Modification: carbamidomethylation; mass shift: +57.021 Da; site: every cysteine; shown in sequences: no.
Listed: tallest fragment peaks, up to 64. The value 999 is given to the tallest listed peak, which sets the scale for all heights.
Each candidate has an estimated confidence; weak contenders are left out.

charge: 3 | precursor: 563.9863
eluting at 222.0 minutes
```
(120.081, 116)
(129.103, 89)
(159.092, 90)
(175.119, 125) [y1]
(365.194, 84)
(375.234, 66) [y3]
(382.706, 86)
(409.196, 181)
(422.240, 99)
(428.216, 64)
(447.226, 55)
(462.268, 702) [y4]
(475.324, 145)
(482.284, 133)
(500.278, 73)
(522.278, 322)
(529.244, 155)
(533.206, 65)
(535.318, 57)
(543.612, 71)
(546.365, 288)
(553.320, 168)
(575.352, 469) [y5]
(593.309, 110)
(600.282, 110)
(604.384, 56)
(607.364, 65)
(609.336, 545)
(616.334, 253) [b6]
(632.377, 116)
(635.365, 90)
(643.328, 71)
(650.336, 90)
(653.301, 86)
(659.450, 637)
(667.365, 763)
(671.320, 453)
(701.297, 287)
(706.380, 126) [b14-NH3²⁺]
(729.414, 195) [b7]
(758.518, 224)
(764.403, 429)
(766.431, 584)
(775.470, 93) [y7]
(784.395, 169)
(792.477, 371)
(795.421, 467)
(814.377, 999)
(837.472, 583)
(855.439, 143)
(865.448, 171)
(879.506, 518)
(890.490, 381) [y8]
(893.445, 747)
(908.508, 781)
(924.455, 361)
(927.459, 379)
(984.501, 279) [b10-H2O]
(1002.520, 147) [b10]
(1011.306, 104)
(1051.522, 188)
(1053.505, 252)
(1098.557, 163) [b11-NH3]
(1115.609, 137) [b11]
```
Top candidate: KGETSLLADSLLSLSR, secure, 99%
Modified residues: none | Molecular formula: C72H128N20O26 | Calculated monoisotopic mass: 1688.9309 Da | Precursor mass error: +3.7 ppm | Share of listed intensity explained: 19% | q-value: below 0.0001 | Protein: PH domain protein (BN1205_013320, V4YLW8) | Residues: 163-178 | Observed mass: 1688.937 Da | Stretches of unproven order: K1-L6, L14-S15
Likely interfering peptide: CPSIAAAIAAVNALHGR (3+), giving 482.284 = y4, 529.244 = b5, 553.320 = y5, 600.282 = b6, 667.365 = y6, 671.320 = b7, 766.431 = y7, 837.472 = y8, 855.439 = b9, 908.508 = y9

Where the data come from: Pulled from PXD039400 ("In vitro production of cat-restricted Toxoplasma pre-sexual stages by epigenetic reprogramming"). The study's record names Homo sapiens and Toxoplasma gondii RH. Sample conditions: strain: RH AP2XII-1 mAID / AP2XI-2 mAID; material: infected human foreskin fibroblast cells; genotype: AP2XII-1 and AP2XI-2 conditional double knockdown (auxin-inducible degron); treatment: indole-3-acetic acid (AP2 depletion); time: 48 h; medium: DMEM with 10% fetal bovine serum. The proteins were cleaved with trypsin. These spectra were measured on Q Exactive HF.